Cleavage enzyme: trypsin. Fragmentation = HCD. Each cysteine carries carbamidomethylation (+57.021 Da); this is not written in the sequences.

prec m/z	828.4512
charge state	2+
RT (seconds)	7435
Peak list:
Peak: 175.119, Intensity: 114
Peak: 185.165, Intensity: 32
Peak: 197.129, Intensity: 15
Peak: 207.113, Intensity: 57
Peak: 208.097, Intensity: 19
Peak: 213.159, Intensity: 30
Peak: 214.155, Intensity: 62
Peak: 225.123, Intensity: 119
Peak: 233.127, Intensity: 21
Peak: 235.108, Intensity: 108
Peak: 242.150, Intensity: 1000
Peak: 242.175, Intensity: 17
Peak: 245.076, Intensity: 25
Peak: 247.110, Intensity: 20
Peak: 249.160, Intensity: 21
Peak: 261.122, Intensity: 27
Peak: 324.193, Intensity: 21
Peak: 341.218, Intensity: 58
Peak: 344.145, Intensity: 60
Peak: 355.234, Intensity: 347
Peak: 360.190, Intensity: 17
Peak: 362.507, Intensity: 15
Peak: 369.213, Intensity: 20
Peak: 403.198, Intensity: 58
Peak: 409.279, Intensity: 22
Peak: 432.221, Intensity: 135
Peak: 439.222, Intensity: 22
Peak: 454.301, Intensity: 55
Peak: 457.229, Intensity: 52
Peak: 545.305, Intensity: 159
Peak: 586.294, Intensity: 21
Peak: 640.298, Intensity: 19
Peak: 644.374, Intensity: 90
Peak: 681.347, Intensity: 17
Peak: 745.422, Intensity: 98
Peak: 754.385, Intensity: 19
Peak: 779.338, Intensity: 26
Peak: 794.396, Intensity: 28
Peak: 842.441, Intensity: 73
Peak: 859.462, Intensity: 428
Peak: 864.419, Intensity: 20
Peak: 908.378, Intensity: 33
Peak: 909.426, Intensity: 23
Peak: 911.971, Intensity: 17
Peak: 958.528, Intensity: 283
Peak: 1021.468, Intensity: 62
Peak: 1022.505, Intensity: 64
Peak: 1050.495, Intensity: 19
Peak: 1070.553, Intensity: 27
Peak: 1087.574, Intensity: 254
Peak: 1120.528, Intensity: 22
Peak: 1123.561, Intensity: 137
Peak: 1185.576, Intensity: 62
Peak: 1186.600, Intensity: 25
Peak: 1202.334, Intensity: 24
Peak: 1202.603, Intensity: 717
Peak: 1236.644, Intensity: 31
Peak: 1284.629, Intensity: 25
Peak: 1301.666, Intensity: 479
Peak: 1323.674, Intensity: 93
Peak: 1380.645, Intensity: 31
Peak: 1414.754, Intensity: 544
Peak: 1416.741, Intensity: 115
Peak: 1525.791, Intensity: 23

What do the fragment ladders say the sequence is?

Precursor (2+) at m/z 828.4512: neutral mass 1654.888 Da.

Reading the y ions from the C-terminus, with water plus a proton (19.018) as the start:
y1 175.119: +156.101 = R
y3 432.221: +257.102 = a gap, perhaps A + W, or C(+57.02) + P, or E + Q
y4 545.305: +113.084 = L/I
y5 644.374: +99.069 = V
y6 745.422: +101.048 = T
y7 859.462: +114.040 = N
y8 958.528: +99.066 = V
y9 1087.574: +129.046 = E
y10 1202.603: +115.029 = D
y11 1301.666: +99.063 = V
y12 1414.754: +113.088 = L/I
Taking the last y ion from MH+ leaves 241.14 = a gap, perhaps L/I + Q

b ladder (N-terminus first), start = proton (1.007):
b2 242.150: +241.143 = a gap, perhaps L/I + Q
b3 355.234: +113.084 = L/I
b4 454.301: +99.067 = V

Putting the steps together: {241.143}LVDEVNTVL{257.102}R. This is not a full sequence. Leu and Ile weigh the same, so both are written L.

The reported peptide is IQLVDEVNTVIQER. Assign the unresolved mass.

The gap of 241.143 is IQ, calculated 241.143.
The gap of 257.102 is QE, calculated 257.101.
The whole peptide comes to 1654.889 Da, against 1654.888 measured.

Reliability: confident
Matched peaks: y1 (175.119), y3 (432.221), y4 (545.305), y5 (644.374), y6 (745.422), y7 (859.462), y8 (958.528), y9 (1087.574), y10 (1202.603), y11 (1301.666), y12 (1414.754), b2 (242.150), b3 (355.234), b4 (454.301), y7-NH3 (842.441), y9-NH3 (1070.553), y10-NH3 (1185.576), y11-NH3 (1284.629), y13-NH3 (1525.791), b2-NH3 (225.123), b6-NH3 (681.347), a2 (214.155), internal LV-CO (185.165), internal LV (213.159), internal DE (245.076), internal QLV (341.218), internal VDE (344.145), internal LVDE (457.229)
Likely also present: AYVSITLDNCFVVR, 2+, precursor 828.93. Ions: b2 (235.108), y6 (794.396), y7 (909.426), y8 (1022.505), y9 (1123.561), y10 (1236.644), y11 (1323.674)